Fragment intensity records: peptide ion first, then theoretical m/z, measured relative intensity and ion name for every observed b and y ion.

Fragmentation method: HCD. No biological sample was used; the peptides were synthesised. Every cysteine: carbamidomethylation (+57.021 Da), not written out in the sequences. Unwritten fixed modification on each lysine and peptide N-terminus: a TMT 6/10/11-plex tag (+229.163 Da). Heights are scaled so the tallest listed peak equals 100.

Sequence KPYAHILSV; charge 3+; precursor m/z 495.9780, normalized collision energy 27
118.09 / 2.0 = y1;
205.12 / 14.0 = y2;
294.22 / 2.0 = b1^2;
318.20 / 4.0 = y3;
459.79 / 14.0 = b4^2;
528.32 / 100.0 = b5^2;
584.87 / 33.0 = b6^2;
641.41 / 12.0 = b7^2;
684.92 / 2.0 = b8^2

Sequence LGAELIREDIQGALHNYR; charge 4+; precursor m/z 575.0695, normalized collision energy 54
175.12 / 62.0 = y1;
295.15 / 18.0 = y4^2;
338.18 / 27.0 = y2;
343.25 / 36.0 = b1;
400.28 / 44.0 = b2;
452.23 / 61.0 = y3;
471.31 / 42.0 = b3;
491.82 / 9.0 = b7^2;
556.34 / 11.0 = b8^2;
589.28 / 30.0 = y4;
600.36 / 100.0 = b4;
613.85 / 83.0 = b9^2;
670.39 / 4.0 = b10^2;
702.37 / 7.0 = y5;
713.44 / 60.0 = b5;
734.42 / 4.0 = b11^2;
773.41 / 3.0 = y6;
826.52 / 15.0 = b6;
830.43 / 8.0 = y7;
980.54 / 3.0 = b16^2;
1071.57 / 11.0 = y9;
1226.69 / 4.0 = b9

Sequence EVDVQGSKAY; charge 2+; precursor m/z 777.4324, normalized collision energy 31
359.21 / 47.0 = b1;
458.28 / 20.0 = b2;
573.31 / 100.0 = b3;
610.38 / 9.0 = y3;
651.38 / 41.0 = b8^2;
672.38 / 32.0 = b4;
686.90 / 45.0 = b9^2;
697.41 / 10.0 = y4;
754.43 / 47.0 = y5;
800.44 / 34.0 = b5;
857.46 / 12.0 = b6;
882.49 / 37.0 = y6;
944.49 / 13.0 = b7;
981.56 / 70.0 = y7;
1096.58 / 37.0 = y8;
1195.65 / 34.0 = y9

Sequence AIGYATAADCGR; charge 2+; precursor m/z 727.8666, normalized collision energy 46
175.12 / 42.0 = y1;
232.14 / 12.0 = y2;
301.21 / 81.0 = b1;
392.17 / 100.0 = y3;
414.29 / 23.0 = b2;
471.31 / 44.0 = b3;
507.20 / 6.0 = y4;
578.24 / 4.0 = y5;
634.38 / 39.0 = b4;
649.27 / 5.0 = y6;
705.41 / 21.0 = b5;
750.32 / 3.0 = y7;
806.46 / 11.0 = b6;
821.36 / 4.0 = y8;
877.50 / 3.0 = b7;
984.42 / 2.0 = y9;
1041.44 / 6.0 = y10;
1063.56 / 2.0 = b9;
1154.53 / 3.0 = y11

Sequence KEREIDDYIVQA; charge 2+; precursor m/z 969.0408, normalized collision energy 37
218.11 / 4.0 = y2;
317.18 / 2.0 = y3;
587.43 / 7.0 = b1;
615.37 / 31.0 = b6^2;
672.88 / 100.0 = b7^2;
716.47 / 3.0 = b2;
754.41 / 33.0 = b8^2;
810.95 / 18.0 = b9^2;
860.49 / 10.0 = b10^2;
924.52 / 5.0 = b11^2;
1229.73 / 4.0 = b6;
1344.75 / 10.0 = b7;
1507.82 / 2.0 = b8;
1620.90 / 1.0 = b9

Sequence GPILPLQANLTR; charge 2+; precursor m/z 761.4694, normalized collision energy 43
175.12 / 34.0 = y1;
276.17 / 8.0 = y2;
287.19 / 51.0 = b1;
384.24 / 13.0 = b2;
389.25 / 7.0 = y3;
497.33 / 70.0 = b3;
503.29 / 7.0 = y4;
574.33 / 10.0 = y5;
610.41 / 100.0 = b4;
702.39 / 7.0 = y6;
707.47 / 4.0 = b5;
815.47 / 5.0 = y7;
820.55 / 19.0 = b6;
912.53 / 57.0 = y8;
948.61 / 9.0 = b7;
1019.65 / 3.0 = b8;
1025.61 / 15.0 = y9;
1133.69 / 4.0 = b9;
1138.69 / 3.0 = y10;
1235.75 / 17.0 = y11

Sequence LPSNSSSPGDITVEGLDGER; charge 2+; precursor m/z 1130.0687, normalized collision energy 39
175.12 / 25.0 = y1;
304.16 / 2.0 = y2;
343.25 / 79.0 = b1;
361.18 / 100.0 = y3;
440.31 / 2.0 = b2;
476.21 / 4.0 = y4;
527.34 / 4.0 = b3;
589.29 / 1.0 = y5;
641.38 / 5.0 = b4;
646.32 / 23.0 = y6;
728.41 / 5.0 = b5;
775.36 / 5.0 = y7;
815.45 / 6.0 = b6;
902.48 / 9.0 = b7;
975.47 / 6.0 = y9;
1088.56 / 19.0 = y10;
1171.58 / 7.0 = b10;
1260.61 / 1.0 = y12;
1357.66 / 9.0 = y13;
1444.69 / 3.0 = y14;
1531.72 / 1.0 = y15;
1916.88 / 2.0 = y19